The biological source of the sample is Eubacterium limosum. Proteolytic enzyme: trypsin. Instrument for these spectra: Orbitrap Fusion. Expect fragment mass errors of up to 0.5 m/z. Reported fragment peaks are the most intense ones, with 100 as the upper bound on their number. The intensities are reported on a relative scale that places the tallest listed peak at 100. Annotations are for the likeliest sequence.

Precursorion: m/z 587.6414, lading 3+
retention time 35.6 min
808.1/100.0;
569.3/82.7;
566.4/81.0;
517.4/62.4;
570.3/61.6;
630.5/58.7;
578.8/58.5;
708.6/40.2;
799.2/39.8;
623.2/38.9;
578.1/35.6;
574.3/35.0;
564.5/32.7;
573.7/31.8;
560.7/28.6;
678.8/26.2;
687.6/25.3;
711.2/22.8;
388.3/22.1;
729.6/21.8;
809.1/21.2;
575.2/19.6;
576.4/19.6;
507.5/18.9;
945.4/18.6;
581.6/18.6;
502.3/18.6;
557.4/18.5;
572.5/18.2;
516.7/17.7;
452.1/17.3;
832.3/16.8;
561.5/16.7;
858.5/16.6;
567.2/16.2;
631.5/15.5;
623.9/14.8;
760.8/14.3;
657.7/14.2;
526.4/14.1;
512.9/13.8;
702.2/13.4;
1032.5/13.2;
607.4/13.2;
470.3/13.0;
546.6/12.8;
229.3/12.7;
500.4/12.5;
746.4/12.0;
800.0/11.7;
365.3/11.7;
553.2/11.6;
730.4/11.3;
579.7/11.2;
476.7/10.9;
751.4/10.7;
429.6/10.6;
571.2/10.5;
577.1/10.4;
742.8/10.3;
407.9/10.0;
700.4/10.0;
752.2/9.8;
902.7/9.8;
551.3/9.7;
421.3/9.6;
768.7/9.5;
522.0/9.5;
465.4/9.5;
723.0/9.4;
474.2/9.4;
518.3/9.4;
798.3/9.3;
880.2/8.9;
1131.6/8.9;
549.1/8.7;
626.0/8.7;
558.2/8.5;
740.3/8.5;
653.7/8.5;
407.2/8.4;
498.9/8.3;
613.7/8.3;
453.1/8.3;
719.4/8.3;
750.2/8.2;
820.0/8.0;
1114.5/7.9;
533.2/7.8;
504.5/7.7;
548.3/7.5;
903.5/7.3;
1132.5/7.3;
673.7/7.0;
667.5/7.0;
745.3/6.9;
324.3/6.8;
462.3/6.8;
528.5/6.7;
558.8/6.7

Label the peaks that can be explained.
b(3)-NH3+ 324.3; y(3)+ 388.3; y(8)++ 465.4; y(4)-NH3+ 500.4; y(4)+ 517.4; y(4)+ M+1 518.3; b(11)++ 566.4; y(10)++ 581.6; b(12)++ 623.2; y(5)+ 630.5; y(5)+ M+1 631.5; y(12)++ 653.7; b(13)++ 687.6; y(13)++ 711.2; y(6)+ 729.6; y(14)++ 760.8; b(15)-H2O++ 799.2; b(15)++ 808.1; b(8)+ 832.3; y(7)+ 858.5; b(10)+ 1032.5; b(11)-NH3+ 1114.5; b(11)+ 1131.6; b(11)+ M+1 1132.5

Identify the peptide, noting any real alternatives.
  QIVDSGTMAEVIEQLK: 0.99

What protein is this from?
Nucleoside-diphosphate sugar epimerase/dehydratase (PTZ04_20190, A0ABT5UUZ1), residues 595 to 610; it is shared, with other genes numbering 1.

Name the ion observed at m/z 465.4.
For m/z 465.4, the assignment is y(8)++: the last 8 residues (AEVIEQLK), charge 2+.

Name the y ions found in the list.
y3, y4, y5, y6, y7, y8, y10, y12, y13 and y14.

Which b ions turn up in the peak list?
b8, b10, b11, b12, b13 and b15.